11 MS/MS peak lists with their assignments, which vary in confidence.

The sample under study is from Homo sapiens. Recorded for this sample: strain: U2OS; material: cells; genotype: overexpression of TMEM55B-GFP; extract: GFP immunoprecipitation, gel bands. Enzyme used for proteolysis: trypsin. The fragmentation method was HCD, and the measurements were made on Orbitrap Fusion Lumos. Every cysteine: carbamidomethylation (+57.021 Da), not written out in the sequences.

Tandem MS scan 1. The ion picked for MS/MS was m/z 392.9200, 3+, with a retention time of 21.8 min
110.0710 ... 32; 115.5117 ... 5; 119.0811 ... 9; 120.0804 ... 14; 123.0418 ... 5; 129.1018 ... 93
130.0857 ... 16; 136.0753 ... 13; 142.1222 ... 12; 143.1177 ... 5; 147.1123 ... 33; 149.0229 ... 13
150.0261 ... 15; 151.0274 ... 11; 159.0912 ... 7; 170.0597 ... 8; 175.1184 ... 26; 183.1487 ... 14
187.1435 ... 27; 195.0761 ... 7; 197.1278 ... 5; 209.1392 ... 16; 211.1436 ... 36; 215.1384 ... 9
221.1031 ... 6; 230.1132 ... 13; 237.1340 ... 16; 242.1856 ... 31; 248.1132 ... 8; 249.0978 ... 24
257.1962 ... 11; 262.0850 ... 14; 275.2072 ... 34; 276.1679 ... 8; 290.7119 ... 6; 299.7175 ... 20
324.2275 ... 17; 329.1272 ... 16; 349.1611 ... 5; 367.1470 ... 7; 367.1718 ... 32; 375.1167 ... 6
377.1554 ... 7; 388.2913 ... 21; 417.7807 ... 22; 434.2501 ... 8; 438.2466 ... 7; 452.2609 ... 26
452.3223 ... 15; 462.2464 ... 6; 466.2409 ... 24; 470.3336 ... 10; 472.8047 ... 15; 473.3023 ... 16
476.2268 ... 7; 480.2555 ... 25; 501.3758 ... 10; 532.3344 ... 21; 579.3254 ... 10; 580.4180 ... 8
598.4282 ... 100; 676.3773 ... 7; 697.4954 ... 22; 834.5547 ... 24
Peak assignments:
y1 +K: 147.1123
y2 +K: 275.2072
y3 +L: 388.2913
y4 +L: 501.3758
y5 +P: 598.4282
y5²⁺: 299.7175
y6 +V: 697.4954
y7 +H: 834.5547
y7²⁺: 417.7807
y9²⁺ +TQ: 532.3344
b2 +LT: 215.1384
b4 +QH: 480.2555
b5 +V: 579.3254
b6 +P: 676.3773
y1-H2O: 129.1018
y1-NH3: 130.0857
y2-H2O: 257.1962
b2-H2O: 197.1278
b4-H2O: 462.2464
a2: 187.1435
a4: 452.2609
int(PL-CO): 183.1487
int(HV-CO): 209.1392
int(PL): 211.1436
int(TQ): 230.1132
int(HV): 237.1340
int(LK): 242.1856
int(PLL): 324.2275
int(TQH-H2O): 349.1611
int(TQH): 367.1718
int(PLLK): 452.3223
int(TQHV): 466.2409
Imm-H: 110.0710
Top hit: LTQHVPLLKK, almost certain

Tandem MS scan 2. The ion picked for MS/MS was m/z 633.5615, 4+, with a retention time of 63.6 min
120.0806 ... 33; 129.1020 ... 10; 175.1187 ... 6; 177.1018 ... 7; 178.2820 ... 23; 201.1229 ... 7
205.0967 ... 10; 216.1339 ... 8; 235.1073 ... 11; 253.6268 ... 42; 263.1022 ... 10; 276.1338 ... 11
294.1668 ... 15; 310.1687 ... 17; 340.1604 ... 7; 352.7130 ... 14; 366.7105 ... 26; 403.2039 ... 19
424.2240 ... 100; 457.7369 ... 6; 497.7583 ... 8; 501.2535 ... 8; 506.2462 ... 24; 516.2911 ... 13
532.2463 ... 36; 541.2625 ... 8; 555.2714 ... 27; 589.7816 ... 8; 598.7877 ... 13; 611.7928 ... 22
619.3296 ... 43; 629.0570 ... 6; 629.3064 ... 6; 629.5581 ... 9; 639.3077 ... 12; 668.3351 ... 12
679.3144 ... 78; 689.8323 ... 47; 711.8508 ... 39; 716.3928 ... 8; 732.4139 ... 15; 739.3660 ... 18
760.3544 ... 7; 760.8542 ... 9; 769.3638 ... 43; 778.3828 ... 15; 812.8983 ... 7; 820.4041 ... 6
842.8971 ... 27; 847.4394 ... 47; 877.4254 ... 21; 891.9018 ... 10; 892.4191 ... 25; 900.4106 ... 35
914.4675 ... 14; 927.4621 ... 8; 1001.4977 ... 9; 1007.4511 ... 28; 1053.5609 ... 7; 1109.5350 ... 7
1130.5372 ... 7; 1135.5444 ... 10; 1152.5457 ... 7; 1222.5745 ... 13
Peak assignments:
y1 +R: 175.1187
y3 +NN: 403.2039
y4 +E: 532.2463
y5 +F: 679.3144
y5²⁺: 340.1604
y6 +V: 778.3828
y7 +N: 892.4191
y8 +D: 1007.4511
y9 +K: 1135.5444
y10 +S: 1222.5745
y10²⁺: 611.7928
y11²⁺ +L: 668.3351
y12²⁺ +S: 711.8508
y13²⁺ +D: 769.3638
y14²⁺ +F: 842.8971
y15²⁺ +D: 900.4106
b2 +HR: 294.1668
b4 +PD: 506.2462
b4²⁺: 253.6268
b5 +L: 619.3296
b5²⁺: 310.1687
b6 +L: 732.4139
b6²⁺: 366.7105
b7 +D: 847.4394
b7²⁺: 424.2240
b8²⁺ +F: 497.7583
b9 +D: 1109.5350
b9²⁺: 555.2714
b10²⁺ +S: 598.7877
b14²⁺: 820.4041
b15²⁺ +N: 877.4254
y13-H2O²⁺: 760.3544
y13-NH3²⁺: 760.8542
y15-NH3²⁺: 891.9018
b10-H2O²⁺: 589.7816
p-H2O⁴⁺: 629.0570
p-NH3⁴⁺: 629.3064
int(SL): 201.1229
int(SK): 216.1339
int(DF-CO): 235.1073
int(DF): 263.1022
Imm-F: 120.0806
p-NH3⁴⁺+i: 629.5581
Top hit: HRPDLLDFDSLSKDNVFENNR, almost certain

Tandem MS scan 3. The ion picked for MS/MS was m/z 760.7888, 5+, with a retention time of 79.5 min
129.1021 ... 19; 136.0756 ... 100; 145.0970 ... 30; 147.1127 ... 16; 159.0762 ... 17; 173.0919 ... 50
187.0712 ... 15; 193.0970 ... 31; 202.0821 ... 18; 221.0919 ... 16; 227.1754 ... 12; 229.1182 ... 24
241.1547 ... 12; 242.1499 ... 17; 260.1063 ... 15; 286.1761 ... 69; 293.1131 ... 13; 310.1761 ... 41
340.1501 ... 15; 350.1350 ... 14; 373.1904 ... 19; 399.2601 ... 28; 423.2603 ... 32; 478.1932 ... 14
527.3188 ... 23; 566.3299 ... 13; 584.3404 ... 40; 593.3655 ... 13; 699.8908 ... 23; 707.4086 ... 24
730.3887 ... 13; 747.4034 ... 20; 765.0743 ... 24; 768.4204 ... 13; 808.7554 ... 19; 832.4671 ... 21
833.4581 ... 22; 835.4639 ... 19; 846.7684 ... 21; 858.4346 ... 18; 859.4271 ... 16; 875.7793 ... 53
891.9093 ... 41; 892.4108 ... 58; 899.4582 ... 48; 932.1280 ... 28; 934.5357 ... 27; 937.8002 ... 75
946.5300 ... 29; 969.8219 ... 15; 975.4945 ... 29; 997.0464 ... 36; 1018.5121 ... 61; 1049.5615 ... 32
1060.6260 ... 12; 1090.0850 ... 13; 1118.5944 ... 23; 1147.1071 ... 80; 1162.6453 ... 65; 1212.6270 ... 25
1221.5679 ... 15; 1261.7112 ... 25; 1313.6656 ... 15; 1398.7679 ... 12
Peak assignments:
y1 +K: 147.1127
y2 +Y: 310.1761
y3 +L: 423.2603
y5 +GI: 593.3655
y6 +N: 707.4086
y7 +Q: 835.4639
y8 +V: 934.5357
y9 +D: 1049.5615
y10 +L: 1162.6453
y11 +V: 1261.7112
y12 +H: 1398.7679
y12²⁺: 699.8908
y13²⁺ +H: 768.4204
y14²⁺ +K: 832.4671
y16²⁺ +LD: 946.5300
y17²⁺ +T: 997.0464
y18²⁺ +W: 1090.0850
y19²⁺ +G: 1118.5944
y20²⁺ +G: 1147.1071
y20³⁺: 765.0743
y21²⁺ +M: 1212.6270
y21³⁺: 808.7554
y22³⁺ +N: 846.7684
y23³⁺ +S: 875.7793
y24³⁺ +A: 899.4582
y25³⁺ +D: 937.8002
y26³⁺ +L: 975.4945
y27³⁺ +E: 1018.5121
b2 +TA: 173.0919
b3 +I: 286.1761
b4 +L: 399.2601
b5 +Q: 527.3188
b6 +G: 584.3404
b7 +Y: 747.4034
y1-H2O: 129.1021
b6-H2O: 566.3299
b8-H2O: 858.4346
b8-NH3: 859.4271
a2: 145.0970
int(AS): 159.0762
int(DA): 187.0712
int(GY-CO): 193.0970
int(SN): 202.0821
int(GY): 221.0919
int(IL): 227.1754
int(LD): 229.1182
int(LQ): 242.1499
int(YE): 293.1131
int(GYE): 350.1350
int(QGYE): 478.1932
Imm-Y: 136.0756
Top hit: TAILQGYELDASNMGGWTLDKHHVLDVQNGILYK, almost certain

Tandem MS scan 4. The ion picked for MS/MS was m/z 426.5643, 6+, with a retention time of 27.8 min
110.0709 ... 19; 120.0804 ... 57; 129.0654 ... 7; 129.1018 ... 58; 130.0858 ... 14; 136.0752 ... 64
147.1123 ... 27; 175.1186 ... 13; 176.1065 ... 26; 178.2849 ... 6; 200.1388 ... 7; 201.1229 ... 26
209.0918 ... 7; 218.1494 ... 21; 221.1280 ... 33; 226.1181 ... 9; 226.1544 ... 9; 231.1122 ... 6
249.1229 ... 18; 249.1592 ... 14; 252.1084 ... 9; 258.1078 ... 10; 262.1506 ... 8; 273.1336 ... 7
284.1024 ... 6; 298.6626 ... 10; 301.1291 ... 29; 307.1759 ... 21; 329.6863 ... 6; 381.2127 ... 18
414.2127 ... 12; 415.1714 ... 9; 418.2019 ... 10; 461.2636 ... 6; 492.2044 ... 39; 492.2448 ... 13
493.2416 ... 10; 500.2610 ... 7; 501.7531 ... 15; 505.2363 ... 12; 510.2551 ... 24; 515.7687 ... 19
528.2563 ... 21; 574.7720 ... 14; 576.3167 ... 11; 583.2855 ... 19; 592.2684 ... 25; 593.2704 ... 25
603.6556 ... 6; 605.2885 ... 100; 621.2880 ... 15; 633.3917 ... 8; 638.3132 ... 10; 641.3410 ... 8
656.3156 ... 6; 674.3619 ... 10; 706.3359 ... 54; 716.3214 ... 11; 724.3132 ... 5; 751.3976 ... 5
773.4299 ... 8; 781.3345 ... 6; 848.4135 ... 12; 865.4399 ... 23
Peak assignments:
y1 +K: 147.1123
y6: 633.3917
y13³⁺: 461.2636
y1-H2O: 129.1018
y1-NH3: 130.0858
b7-NH3²⁺: 414.2127
a2: 249.1592
Imm-H: 110.0709
Imm-Y: 136.0752
Top hit: IYDLNKPEAEPKEISGHTSGIKK, about even

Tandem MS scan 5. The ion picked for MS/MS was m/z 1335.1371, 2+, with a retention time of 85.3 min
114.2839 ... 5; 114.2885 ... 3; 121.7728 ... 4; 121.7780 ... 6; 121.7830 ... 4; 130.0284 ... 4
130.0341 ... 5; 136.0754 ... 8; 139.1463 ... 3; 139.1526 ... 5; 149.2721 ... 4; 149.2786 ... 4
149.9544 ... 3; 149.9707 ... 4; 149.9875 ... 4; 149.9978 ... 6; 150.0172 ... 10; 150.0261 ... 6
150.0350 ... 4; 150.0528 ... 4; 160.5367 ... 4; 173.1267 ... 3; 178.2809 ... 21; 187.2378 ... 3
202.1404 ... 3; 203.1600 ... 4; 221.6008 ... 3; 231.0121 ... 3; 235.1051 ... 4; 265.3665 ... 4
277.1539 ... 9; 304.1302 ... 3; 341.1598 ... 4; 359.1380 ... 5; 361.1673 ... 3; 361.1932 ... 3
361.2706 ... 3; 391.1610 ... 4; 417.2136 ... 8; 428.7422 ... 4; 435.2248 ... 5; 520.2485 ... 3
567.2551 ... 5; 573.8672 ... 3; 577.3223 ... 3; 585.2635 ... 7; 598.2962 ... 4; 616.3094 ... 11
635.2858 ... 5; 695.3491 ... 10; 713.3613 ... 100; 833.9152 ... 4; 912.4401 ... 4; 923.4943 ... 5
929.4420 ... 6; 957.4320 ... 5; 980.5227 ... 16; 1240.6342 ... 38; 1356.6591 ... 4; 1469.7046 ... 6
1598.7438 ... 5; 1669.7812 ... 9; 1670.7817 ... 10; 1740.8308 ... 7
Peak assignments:
y5: 616.3094
y6 +P: 713.3613
y8 +PL: 923.4943
y9 +G: 980.5227
y11 +PY: 1240.6342
y13 +ND: 1469.7046
y14 +E: 1598.7438
y15 +A: 1669.7812
y16 +A: 1740.8308
b2 +YL: 277.1539
b8: 929.4420
y6-H2O: 695.3491
int(PGW): 341.1598
int(LYSA): 435.2248
int(PPGWE): 567.2551
Imm-Y: 136.0754
y15+i: 1670.7817
Top hit: YLYSASMLAAENDPYGPLPPGWEK, highly likely

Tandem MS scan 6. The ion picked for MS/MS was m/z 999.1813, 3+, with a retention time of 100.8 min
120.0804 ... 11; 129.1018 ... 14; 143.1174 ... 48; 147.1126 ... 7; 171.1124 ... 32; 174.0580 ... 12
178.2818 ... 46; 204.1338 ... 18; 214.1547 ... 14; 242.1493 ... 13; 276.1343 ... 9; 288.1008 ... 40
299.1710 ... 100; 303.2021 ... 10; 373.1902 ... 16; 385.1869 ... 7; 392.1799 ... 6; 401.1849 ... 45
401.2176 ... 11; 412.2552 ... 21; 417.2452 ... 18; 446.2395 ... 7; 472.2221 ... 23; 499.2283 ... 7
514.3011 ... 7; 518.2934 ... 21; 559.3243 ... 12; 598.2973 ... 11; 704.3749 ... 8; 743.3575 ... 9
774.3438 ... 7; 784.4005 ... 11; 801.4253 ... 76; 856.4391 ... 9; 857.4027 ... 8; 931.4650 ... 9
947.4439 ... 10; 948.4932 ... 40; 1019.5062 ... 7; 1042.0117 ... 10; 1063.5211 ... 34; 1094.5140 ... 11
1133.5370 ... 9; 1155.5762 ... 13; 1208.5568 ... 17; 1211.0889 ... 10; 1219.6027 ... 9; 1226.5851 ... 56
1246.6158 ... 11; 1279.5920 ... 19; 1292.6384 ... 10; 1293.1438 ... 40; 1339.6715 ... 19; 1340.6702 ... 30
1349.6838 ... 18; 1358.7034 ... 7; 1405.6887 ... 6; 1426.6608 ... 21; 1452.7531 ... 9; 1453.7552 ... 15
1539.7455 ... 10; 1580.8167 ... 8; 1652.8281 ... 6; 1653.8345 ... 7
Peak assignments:
y1 +K: 147.1126
y2 +G: 204.1338
y3 +V: 303.2021
y4 +N: 417.2452
y5 +T: 518.2934
y6 +W: 704.3749
y7²⁺ +P: 401.2176
y8 +F: 948.4932
y9 +D: 1063.5211
y10 +Y: 1226.5851
y11 +L: 1339.6715
y12 +L: 1452.7531
y13 +Q: 1580.8167
y21²⁺: 1292.6384
b2 +GI: 171.1124
b3 +Q: 299.1710
b4 +I: 412.2552
b5 +F: 559.3243
b7 +QN: 801.4253
y1-H2O: 129.1018
y8-NH3: 931.4650
y22-NH3²⁺: 1340.6702
b7-NH3: 784.4005
a2: 143.1174
int(IQ-CO): 214.1547
int(IQ): 242.1493
int(FQ): 276.1343
int(PWT): 385.1869
int(LYD): 392.1799
int(PWTN): 499.2283
int(PWTNV): 598.2973
Imm-F: 120.0804
y12+i: 1453.7552
Top hit: GIQIFQNLDEEKQLLYDFPWTNVGK, almost certain

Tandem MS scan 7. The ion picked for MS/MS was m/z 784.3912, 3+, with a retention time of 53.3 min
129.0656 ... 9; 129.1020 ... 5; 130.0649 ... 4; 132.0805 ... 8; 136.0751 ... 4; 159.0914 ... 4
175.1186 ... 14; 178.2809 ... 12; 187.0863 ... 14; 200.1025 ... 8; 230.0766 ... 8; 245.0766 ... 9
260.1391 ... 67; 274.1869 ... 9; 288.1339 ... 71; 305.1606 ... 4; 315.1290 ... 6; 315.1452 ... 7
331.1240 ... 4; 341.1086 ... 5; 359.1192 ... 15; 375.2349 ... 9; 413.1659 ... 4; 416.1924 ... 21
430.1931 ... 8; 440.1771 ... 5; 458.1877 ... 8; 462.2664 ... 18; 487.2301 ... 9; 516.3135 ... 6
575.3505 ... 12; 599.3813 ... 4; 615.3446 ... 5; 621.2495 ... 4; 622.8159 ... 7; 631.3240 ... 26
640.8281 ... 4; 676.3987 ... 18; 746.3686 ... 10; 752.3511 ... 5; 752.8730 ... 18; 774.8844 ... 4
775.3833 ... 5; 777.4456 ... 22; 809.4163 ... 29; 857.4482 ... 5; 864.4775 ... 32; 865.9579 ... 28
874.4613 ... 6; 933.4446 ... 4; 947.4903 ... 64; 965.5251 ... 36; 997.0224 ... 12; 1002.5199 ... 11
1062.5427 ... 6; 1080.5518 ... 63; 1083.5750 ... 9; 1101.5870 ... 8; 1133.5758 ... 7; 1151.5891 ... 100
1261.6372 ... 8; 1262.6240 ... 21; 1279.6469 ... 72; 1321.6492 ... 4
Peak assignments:
y1 +R: 175.1186
y2 +V: 274.1869
y4 +IE: 516.3135
y6 +DD: 746.3686
y7 +K: 874.4613
y8 +Q: 1002.5199
y9 +V: 1101.5870
y10²⁺ +K: 615.3446
y12²⁺ +CD: 752.8730
y13²⁺ +L: 809.4163
y14²⁺ +L: 865.9579
y15²⁺ +Y: 947.4903
y16²⁺ +V: 997.0224
b3 +GGD: 230.0766
b4 +E: 359.1192
b5 +V: 458.1877
b6 +Y: 621.2495
y9-H2O: 1083.5750
b4-H2O: 341.1086
b5-H2O: 440.1771
a4: 331.1240
a5: 430.1931
Imm-Y: 136.0751
Top hit: GGDEVYLLCDKVQKDDIEVR, almost certain

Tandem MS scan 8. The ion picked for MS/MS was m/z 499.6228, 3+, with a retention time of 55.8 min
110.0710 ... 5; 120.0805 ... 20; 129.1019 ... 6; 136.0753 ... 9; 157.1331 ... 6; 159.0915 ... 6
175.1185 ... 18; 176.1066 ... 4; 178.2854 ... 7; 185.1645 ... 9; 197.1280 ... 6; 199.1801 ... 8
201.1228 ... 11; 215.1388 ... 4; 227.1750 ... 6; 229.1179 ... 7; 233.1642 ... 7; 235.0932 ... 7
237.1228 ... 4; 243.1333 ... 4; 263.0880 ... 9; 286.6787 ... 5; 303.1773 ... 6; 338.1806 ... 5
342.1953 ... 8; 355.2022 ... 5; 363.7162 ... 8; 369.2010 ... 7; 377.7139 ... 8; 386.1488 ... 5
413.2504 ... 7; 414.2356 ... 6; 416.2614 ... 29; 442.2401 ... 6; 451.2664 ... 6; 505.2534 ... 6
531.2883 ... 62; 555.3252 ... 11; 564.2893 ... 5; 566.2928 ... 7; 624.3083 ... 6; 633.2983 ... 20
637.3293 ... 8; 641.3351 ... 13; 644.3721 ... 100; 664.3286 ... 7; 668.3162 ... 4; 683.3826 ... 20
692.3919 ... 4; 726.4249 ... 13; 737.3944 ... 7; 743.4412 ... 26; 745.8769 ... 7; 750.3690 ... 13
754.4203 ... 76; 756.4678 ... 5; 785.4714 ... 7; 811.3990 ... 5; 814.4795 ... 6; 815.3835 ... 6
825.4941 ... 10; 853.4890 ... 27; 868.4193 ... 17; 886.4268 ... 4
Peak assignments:
y1 +R: 175.1185
y2 +Q: 303.1773
y3 +L: 416.2614
y4 +D: 531.2883
y5 +L: 644.3721
y6 +V: 743.4412
y7 +A: 814.4795
y12²⁺: 692.3919
b5: 555.3252
b6 +Q: 683.3826
b6²⁺: 342.1953
b7 +A: 754.4203
b7²⁺: 377.7139
b8 +V: 853.4890
b7-NH3: 737.3944
b7-NH3²⁺: 369.2010
a7: 726.4249
a8: 825.4941
int(LD-CO): 201.1228
int(LD): 229.1179
int(GRLD): 442.2401
Top hit: LGRLDQAVLDLQR, almost certain

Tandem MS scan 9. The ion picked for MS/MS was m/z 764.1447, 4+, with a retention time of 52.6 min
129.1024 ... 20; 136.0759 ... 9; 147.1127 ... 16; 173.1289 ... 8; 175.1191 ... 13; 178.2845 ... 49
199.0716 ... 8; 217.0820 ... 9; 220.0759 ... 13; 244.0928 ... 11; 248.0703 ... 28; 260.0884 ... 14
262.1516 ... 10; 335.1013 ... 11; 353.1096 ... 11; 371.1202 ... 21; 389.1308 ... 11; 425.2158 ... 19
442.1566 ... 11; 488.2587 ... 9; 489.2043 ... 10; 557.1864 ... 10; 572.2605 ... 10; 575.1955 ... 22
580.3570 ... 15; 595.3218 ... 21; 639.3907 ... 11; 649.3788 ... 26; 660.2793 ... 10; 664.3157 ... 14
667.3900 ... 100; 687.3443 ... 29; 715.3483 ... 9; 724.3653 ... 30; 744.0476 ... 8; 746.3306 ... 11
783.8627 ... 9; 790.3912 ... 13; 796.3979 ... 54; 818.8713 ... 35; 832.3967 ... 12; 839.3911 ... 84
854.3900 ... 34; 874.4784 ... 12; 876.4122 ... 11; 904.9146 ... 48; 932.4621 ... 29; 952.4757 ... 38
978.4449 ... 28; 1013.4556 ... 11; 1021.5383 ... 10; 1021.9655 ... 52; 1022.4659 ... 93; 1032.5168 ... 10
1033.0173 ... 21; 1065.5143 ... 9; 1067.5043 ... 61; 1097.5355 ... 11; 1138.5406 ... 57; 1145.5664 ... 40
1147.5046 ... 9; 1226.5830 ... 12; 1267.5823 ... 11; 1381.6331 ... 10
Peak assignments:
y1 +K: 147.1127
y9²⁺: 488.2587
y13²⁺: 715.3483
y14²⁺ +H: 783.8627
y15²⁺ +P: 832.3967
y17²⁺ +IS: 932.4621
y19²⁺ +SI: 1032.5168
y21²⁺ +PE: 1145.5664
y22³⁺ +P: 796.3979
b6: 580.3570
b7 +S: 667.3900
b21²⁺: 1097.5355
y1-H2O: 129.1024
b7-H2O: 649.3788
a7: 639.3907
y19²⁺+i: 1033.0173
Top hit: RGLPVGSPPESIISPHHTSEDSELIAEAK, highly likely

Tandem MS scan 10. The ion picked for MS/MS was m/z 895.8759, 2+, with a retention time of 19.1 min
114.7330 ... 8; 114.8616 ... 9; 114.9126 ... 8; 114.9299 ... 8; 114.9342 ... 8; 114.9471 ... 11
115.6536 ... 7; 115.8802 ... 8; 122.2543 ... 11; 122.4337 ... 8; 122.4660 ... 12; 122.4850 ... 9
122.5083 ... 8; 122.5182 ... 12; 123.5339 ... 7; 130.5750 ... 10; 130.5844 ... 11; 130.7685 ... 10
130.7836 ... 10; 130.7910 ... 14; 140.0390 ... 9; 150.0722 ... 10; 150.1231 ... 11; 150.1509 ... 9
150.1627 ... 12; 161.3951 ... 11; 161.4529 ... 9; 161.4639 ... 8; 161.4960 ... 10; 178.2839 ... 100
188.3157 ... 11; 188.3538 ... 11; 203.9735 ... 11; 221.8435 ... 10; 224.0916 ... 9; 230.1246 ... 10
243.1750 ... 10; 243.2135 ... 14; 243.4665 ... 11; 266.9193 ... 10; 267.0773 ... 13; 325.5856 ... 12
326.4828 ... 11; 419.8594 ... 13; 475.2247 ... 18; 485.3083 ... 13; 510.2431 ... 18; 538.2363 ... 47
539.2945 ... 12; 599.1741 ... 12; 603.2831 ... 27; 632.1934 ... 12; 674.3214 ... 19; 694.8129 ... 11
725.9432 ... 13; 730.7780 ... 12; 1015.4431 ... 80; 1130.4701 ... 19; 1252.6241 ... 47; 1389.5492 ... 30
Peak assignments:
y4: 475.2247
y6 +GA: 603.2831
y7 +A: 674.3214
y10 +PED: 1015.4431
y11 +D: 1130.4701
y14 +GSD: 1389.5492
Top hit: VSTNGSDDPEDAGAGENR, highly likely

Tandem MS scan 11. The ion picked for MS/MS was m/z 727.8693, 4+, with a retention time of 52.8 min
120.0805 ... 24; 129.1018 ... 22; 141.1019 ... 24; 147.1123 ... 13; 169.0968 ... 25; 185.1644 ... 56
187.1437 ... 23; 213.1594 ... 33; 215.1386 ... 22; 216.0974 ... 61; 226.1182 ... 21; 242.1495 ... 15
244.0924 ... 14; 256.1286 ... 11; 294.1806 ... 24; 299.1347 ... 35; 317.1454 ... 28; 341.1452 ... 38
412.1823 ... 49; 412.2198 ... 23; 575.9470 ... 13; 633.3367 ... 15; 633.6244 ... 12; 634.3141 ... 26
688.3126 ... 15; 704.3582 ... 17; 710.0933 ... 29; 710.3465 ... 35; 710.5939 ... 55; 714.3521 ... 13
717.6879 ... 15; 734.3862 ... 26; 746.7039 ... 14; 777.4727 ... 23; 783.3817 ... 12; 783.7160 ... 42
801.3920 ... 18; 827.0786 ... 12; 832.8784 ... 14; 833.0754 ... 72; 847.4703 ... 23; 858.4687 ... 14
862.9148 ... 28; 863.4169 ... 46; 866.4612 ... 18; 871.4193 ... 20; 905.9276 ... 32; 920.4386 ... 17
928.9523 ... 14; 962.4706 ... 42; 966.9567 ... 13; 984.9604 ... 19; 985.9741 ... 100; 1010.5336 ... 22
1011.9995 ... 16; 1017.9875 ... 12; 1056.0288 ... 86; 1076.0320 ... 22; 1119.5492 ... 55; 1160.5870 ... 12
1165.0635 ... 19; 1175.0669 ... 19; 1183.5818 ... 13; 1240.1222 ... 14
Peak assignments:
y7: 777.4727
y16²⁺: 905.9276
y17²⁺ +I: 962.4706
y18²⁺ +V: 1011.9995
y20²⁺ +GA: 1076.0320
y20³⁺: 717.6879
y21²⁺ +S: 1119.5492
y21³⁺: 746.7039
y22²⁺ +Q: 1183.5818
b2 +SQ: 216.0974
b3 +T: 317.1454
y22-NH3²⁺: 1175.0669
b3-H2O: 299.1347
b4-H2O: 412.2198
Top hit: SQTIIQSGAVIDCEDKNGNTPLHIAAR, highly likely